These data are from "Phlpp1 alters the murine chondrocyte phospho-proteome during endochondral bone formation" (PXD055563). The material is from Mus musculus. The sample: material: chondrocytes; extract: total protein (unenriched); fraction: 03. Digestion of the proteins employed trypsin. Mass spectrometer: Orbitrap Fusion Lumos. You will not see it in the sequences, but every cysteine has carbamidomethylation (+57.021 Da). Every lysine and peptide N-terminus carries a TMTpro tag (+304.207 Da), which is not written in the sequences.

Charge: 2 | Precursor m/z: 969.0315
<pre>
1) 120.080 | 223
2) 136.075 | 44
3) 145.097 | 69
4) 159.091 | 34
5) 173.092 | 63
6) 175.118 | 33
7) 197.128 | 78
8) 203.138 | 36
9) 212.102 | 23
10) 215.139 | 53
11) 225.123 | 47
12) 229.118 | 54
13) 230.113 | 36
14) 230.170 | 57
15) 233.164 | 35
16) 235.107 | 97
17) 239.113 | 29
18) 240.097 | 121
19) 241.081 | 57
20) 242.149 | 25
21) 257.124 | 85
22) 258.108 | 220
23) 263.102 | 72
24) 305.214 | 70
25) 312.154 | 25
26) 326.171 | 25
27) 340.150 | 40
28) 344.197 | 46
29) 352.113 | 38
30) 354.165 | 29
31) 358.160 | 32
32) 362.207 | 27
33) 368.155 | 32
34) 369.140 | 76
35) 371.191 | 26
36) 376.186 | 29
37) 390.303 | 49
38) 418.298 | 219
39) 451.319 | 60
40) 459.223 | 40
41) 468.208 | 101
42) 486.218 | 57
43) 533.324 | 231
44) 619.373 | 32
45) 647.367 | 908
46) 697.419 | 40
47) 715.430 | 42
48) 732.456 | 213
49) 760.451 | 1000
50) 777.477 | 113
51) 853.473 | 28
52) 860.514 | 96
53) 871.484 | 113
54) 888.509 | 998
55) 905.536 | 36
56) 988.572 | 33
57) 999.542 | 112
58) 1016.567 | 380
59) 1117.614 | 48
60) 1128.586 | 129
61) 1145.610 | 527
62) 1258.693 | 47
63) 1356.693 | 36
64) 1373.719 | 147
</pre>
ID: LDNLQQEIDFLTAL
Confidence in the match: very high
Elemental formula: C81[13C]7H142N18[15N]2O28
Theoretical neutral mass: 1936.0478 Da
Bond coverage: 10 of 13
Protein: Keratin, type II cytoskeletal 1 (KRT1, P04264)
Position in protein: 305-318
Measured neutral mass: 1936.048 Da
Residues the ladder does not order: F10-T12, A13-L14
Peak labels:
120.080 immonium F
145.097 TA-CO internal
173.092 TA internal
197.128 LT-H2O internal
203.138 y2
215.139 LT internal
229.118 ID internal
230.113 QE-CO internal
235.107 DF-CO internal
240.097 QE-H2O internal
242.149 LQ internal
257.124 QQ internal
258.108 QE internal
263.102 DF internal
305.214 whole tag
340.150 EID-H2O internal
344.197 FLT-H2O internal
358.160 EID internal
362.207 FLT internal
371.191 QEI internal
376.186 IDF internal
390.303 a1
418.298 b1
486.218 QEID internal
533.324 b2
619.373 a3
647.367 b3
732.456 a4
760.451 b4
860.514 a5
871.484 b5-NH3
888.509 b5
988.572 a6
999.542 b6-NH3
1016.567 b6
1117.614 a7
1128.586 b7-NH3
1145.610 b7
1258.693 b8
1356.693 b9-NH3
1373.719 b9